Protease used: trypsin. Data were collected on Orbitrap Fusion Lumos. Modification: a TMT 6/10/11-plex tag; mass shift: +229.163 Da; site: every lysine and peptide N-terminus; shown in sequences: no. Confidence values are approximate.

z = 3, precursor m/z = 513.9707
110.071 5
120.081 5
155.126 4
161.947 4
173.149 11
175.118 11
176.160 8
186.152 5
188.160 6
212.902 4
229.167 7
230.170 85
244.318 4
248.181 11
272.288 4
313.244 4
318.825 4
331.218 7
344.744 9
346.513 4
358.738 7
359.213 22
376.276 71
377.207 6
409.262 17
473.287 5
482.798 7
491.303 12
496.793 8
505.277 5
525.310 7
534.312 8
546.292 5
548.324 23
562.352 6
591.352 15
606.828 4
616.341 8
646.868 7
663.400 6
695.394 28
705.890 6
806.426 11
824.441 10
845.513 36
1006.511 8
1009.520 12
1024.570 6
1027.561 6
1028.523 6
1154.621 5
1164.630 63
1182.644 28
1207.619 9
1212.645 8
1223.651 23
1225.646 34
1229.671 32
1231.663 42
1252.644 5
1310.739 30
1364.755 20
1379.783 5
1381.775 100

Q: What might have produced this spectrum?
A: EKEFGDK
Reliability: 0.99

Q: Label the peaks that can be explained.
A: imm(F) at 120.081, tag ion at 230.170, a1 at 331.218, b2++ at 358.738, b1 at 359.213, y1 at 376.276, y2-H2O at 473.287, y2 at 491.303, b4++ at 496.793, b5++ at 525.310, y3 at 548.324, y6++ at 591.352, y4 at 695.394, y5-H2O at 806.426, y5 at 824.441, b3 at 845.513, b6 at 1164.630

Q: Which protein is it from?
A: Peroxiredoxin-like 2A (PRXL2A, A0A8C0TTQ5), residues 460 to 466 (other genes whose proteins hold it: 1).

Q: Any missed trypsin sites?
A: The missed-cleavage count is 1, with no cut after K2.